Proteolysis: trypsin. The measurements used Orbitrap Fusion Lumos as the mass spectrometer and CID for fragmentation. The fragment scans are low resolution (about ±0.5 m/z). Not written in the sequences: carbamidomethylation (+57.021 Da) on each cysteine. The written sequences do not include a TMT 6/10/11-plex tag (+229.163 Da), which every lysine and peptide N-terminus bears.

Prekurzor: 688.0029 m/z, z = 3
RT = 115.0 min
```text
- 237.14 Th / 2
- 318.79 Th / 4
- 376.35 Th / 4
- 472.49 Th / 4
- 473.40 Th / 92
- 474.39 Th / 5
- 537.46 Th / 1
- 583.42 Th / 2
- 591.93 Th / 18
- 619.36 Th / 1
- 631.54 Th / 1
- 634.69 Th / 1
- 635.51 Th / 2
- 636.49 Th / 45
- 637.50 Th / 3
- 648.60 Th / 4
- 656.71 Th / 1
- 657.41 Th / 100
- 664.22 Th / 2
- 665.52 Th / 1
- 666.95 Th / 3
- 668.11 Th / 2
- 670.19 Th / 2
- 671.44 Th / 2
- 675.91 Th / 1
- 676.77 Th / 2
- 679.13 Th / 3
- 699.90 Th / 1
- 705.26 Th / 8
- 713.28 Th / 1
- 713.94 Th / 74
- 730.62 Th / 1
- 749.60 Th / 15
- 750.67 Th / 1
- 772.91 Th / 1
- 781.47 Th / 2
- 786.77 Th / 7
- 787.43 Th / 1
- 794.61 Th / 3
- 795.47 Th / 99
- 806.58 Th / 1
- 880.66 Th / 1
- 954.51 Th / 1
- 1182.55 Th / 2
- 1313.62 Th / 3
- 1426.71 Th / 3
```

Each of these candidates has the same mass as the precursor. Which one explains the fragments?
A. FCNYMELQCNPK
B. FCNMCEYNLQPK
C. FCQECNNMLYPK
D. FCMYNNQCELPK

The peptide is FCQECNNMLYPK (C).

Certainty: 99%
Ion assignments:
318.79,y3^2+
376.35,y1
473.40,y2
474.39,y2 iso1
591.93,b7^2+
636.49,y3
657.41,b8^2+
713.94,b9^2+
749.60,y4
750.67,y4 iso1
794.61,b4
795.47,b10^2+
954.51,b5
1182.55,b7
1313.62,b8
1426.71,b9